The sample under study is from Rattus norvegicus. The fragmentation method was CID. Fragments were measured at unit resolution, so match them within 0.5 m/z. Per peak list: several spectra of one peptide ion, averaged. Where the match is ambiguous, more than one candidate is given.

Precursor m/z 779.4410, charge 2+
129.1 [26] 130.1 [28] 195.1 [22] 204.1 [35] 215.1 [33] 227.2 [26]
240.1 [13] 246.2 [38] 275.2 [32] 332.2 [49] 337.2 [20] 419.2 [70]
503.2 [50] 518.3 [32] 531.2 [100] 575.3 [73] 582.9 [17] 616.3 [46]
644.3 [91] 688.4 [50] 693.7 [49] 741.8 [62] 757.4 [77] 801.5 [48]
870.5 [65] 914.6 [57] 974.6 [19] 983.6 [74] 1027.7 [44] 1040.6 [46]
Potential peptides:
#1 Q(-17.03)PQGHLLLIGVSGAGK (prob. 99%)
PTMs: cyclisation to pyroglutamate on Q1
Formula: C70H116N20O20
Calculated monoisotopic mass: 1556.8675 Da
Explained intensity: 81%
Bond coverage: 12 of 15
Species: Rattus norvegicus
Order not fixed by the main ion series: Q1-Q3, G15-K16
Matched peaks: 129.1 [y1-H2O] | 130.1 [y1-NH3] | 204.1 [y2] | 275.2 [y3] | 332.2 [y4] | 337.2 [b3] | 419.2 [y5] | 503.2 [a5] | 518.3 [y6] | 531.2 [b5] | 575.3 [y7] | 582.9 [y12 2+] | 616.3 [a6] | 644.3 [b6] | 688.4 [y8] | 757.4 [b7] | 801.5 [y9] | 870.5 [b8] | 914.6 [y10] | 983.6 [b9] | 1027.7 [y11] | 1040.6 [b10]